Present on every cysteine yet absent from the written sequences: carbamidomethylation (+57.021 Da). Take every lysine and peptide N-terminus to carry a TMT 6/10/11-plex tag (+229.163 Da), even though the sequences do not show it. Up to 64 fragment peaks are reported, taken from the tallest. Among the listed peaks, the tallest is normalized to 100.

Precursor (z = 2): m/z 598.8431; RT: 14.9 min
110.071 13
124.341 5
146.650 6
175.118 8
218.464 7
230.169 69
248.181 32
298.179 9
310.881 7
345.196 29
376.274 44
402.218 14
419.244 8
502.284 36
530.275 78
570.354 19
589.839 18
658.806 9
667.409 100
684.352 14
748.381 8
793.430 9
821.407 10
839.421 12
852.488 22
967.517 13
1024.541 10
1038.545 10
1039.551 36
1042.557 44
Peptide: DGQPGHK
Probability: 99%
Modifications: only the fixed ones | Molecular formula: C46[13C]8H87N13[15N]2O15 | Precursor error: +0.1 ppm | Matched intensity: 66% | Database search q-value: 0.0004 | Measured neutral mass: 1195.672 Da
Marked peaks:
110.07 imm. H
230.17 cleaved tag
345.20 b1
376.27 y1
402.22 b2
502.28 a3
530.28 b3
570.35 y3
589.84 precursor-H2O 2+
667.41 y4
684.35 b5
821.41 b6
852.49 y6

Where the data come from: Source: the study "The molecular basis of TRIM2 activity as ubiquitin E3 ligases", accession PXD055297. Species listed for the study: Homo sapiens and Mus musculus. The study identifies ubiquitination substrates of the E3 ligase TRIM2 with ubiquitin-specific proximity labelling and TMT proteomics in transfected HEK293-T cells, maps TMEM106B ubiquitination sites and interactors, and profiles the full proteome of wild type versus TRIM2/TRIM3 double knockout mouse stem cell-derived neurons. Conditions of this sample: method: TMT isobaric labelling, high pH reversed-phase fractionation, nanoLC-MS/MS DDA; fraction: fraction 7. Protein cleavage by trypsin. Note that fragmentation was by HCD.